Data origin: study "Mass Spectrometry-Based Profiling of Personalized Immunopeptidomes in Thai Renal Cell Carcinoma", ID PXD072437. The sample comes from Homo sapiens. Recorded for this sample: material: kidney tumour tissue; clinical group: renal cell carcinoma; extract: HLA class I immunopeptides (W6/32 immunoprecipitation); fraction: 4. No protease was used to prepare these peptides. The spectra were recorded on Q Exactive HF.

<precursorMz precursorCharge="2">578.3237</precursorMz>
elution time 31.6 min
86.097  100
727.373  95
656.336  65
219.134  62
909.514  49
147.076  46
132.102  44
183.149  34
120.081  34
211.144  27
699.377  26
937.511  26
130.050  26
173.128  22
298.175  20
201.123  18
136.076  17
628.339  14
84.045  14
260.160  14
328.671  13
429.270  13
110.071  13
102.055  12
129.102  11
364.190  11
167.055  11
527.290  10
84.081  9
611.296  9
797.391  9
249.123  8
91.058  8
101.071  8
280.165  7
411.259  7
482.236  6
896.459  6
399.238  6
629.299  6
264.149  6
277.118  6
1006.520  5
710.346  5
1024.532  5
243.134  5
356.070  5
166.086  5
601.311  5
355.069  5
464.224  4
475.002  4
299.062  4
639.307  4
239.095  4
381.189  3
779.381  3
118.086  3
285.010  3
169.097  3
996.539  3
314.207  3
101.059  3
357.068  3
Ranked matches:
1) RELQEAPLSL	99%
Modifications: none; Formula: C50H86N14O17; Monoisotopic mass: 1154.6295 Da; Bond coverage: 6 of 9; Source protein: GPI-anchor transamidase component GPAA1 (GPAA1, O43292); Protein positions: 565-574; Measured neutral mass: 1154.633 Da
Fragment ions: imm. E-H2O (84.045), imm. L/I (86.097), imm. Q (101.071), imm. E (102.055), y(1) (132.102), int AP (169.097), int PL-CO (183.149), y(2)-H2O (201.123), int PL (211.144), y(2) (219.134), int EL (243.134), int PLS-H2O (280.165), int PLS (298.175), y(3)-H2O (314.207), b(5) 2+ (328.671), b(6) 2+ (364.190), b(3) (399.238), y(4)-H2O (411.259), y(4) (429.270), b(4) (527.290), a(5) (628.339), b(5)-NH3 (639.307), b(5) (656.336), a(6) (699.377), b(6)-NH3 (710.346), b(6) (727.373), a(8) (909.514), b(8) (937.511), b(9) (1024.532)